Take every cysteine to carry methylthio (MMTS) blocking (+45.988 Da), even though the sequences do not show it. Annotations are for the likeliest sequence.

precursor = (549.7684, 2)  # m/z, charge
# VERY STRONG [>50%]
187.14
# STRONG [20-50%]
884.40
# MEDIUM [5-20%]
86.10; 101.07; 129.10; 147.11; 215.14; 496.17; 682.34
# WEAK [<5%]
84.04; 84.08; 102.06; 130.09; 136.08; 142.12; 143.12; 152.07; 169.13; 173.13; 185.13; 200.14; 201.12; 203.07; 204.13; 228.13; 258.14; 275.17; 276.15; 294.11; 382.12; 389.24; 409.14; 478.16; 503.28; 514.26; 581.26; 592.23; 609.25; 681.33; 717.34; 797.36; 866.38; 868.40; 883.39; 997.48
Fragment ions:
y1+: 147.11
y7+: 884.40
y8+: 997.48
b2+: 215.14
y1-H2O+: 129.10
y1-NH3+: 130.09
y7-H2O+: 866.38
a2+: 187.14
imm. E-H2O: 84.04
imm. K-NH3: 84.08
imm. L/I: 86.10
imm. E: 102.06
Putative peptide: TIRSM[Oxidation]ESMK
Estimated probability: 50%
Also possible: TIRSMESM[Oxidation]K, probability 35%
Localization is not certain.
Source protein: Centromere DNA-binding protein complex CBF3 subunit C (CTF13, P35203)
Location: 263-271
Precursor neutral mass: 1097.522 Da

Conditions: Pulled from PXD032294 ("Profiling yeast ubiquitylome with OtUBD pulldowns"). The biological material was derived from Saccharomyces cerevisiae. Experimental condition: material: whole cell lysate, affinity pulldown eluate; medium: YPD; time: mid-exponential phase. Peptides were generated by digestion with trypsin. Source instrument: Q Exactive.